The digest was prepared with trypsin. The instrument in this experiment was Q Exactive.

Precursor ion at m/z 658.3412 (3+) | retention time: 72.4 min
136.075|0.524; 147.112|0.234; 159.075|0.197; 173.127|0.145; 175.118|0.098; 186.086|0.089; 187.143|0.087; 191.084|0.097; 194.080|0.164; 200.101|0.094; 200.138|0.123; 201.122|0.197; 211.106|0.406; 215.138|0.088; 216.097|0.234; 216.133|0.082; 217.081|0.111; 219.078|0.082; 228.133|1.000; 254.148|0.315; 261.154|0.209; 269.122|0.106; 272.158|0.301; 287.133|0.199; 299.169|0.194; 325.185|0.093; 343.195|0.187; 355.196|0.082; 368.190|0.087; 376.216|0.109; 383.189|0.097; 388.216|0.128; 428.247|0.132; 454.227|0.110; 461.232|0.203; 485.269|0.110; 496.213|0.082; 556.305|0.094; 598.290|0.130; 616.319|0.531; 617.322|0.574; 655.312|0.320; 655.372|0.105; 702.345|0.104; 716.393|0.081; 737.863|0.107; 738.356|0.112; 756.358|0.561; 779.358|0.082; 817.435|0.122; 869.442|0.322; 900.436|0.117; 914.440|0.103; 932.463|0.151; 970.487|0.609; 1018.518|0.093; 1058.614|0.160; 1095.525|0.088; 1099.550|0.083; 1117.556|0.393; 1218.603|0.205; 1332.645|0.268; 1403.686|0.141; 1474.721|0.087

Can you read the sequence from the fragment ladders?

The precursor sits at m/z 658.3412 with charge 3+, so the neutral mass is 1972.002 Da.

Here is the y series, read from the C-terminus and starting from water plus a proton (19.018):
y1 147.112: +128.094 = K
y2 261.154: +114.042 = N
y4 461.232: +200.078 = possibly A + E (order not shown)
y5 598.290: +137.058 = H
y6 655.312: +57.022 = G
y7 756.358: +101.046 = T
y8 869.442: +113.084 = L/I
y9 970.487: +101.045 = T
y10 1117.556: +147.069 = F
y11 1218.603: +101.047 = T
y12 1332.645: +114.042 = N
y13 1403.686: +71.041 = A
y14 1474.721: +71.035 = A
Whole peptide (MH+) minus the last y ion: 498.29 = a gap that this step does not resolve

b series (read from the N-terminus; start 1.007, a proton):
b2 228.133: +227.126 = possibly A + R, or L/I + N, or Q + V (order not shown)
b3 299.169: +71.036 = A

Across the two ladders, b 299.169 to the complement of y 1474.721: 200.13 = possibly L/I + S, or T + V (order not shown)

Together the steps give [227.126 Da]A[200.13 Da]AANTFTLTGH[200.078 Da]NK, with each open stretch written as its mass. L = Leu or Ile.

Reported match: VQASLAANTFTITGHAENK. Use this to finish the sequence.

Gap 227.126 -> VQ (227.127)
Gap 200.13 -> SL (200.116)
Gap 200.078 -> AE (200.080)
Total: 1972.001 Da calculated, 1972.002 Da from the precursor.

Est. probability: 99%
Ion assignments: [(228.133, "b2"), (970.487, "y9"), (756.358, "y7"), (211.106, "b2-17"), (1117.556, "y10"), (869.442, "y8"), (655.312, "y6"), (254.148, "int(ASL-18)"), (272.158, "int(ASL)"), (1332.645, "y12"), (216.097, "int(NT)"), (147.112, "y1"), (261.154, "y2"), (1218.603, "y11"), (461.232, "y4"), (287.133, "int(QAS)"), (201.122, "int(SL)"), (159.075, "int(AS)"), (299.169, "b3"), (343.195, "int(ASLA)"), (173.127, "int(SL-28)"), (1403.686, "y13"), (598.290, "y5"), (200.138, "a2"), (737.863, "y14(2+)"), (269.122, "int(QAS-18)"), (702.345, "y13(2+)"), (200.101, "int(QA)"), (186.086, "int(AN)"), (215.138, "int(TI)"), (1474.721, "y14"), (187.143, "int(TI-28)"), (368.190, "b4-18"), (1099.550, "y10-18")]